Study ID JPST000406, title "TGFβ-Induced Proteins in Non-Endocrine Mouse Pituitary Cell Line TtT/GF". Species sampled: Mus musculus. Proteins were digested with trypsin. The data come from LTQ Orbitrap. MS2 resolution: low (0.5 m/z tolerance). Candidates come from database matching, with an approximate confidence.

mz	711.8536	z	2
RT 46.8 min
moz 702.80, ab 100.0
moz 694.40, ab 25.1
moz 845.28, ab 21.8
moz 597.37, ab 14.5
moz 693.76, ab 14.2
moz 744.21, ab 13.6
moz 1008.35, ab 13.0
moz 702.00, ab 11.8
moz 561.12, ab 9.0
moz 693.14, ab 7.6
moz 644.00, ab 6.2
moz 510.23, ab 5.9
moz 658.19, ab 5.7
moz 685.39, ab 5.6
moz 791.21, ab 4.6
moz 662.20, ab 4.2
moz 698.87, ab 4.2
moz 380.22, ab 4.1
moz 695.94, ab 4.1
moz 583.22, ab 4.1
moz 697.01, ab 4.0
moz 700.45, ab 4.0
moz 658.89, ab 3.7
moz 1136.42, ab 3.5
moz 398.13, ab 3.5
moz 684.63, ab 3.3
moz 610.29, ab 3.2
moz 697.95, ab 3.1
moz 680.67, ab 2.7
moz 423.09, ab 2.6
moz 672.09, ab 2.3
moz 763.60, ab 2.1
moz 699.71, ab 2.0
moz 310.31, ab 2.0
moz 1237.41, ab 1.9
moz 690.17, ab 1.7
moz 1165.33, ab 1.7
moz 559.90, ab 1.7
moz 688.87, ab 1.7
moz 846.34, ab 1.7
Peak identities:
423.09 → y3
510.23 → y4
597.37 → y5
744.21 → y6
845.28 → y7
1008.35 → y8
1136.42 → y9
610.29 → y10-H2O++
398.13 → b4-NH3
561.12 → b5-NH3
662.20 → b6-NH3
702.80 → p-H2O++
846.34 → y7 isotope
Putative peptide: QGTQYTFSSIER(+6.02) (confidence 99%)
Modifications: a heavy SILAC label on R12; Theoretical neutral mass: 1421.6882 Da; Share of listed intensity explained: 59%; Cleavages seen: 7 of 11; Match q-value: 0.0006; Source protein: FACT complex subunit SSRP1 (Ssrp1, Q08943); Observed mass: 1421.693 Da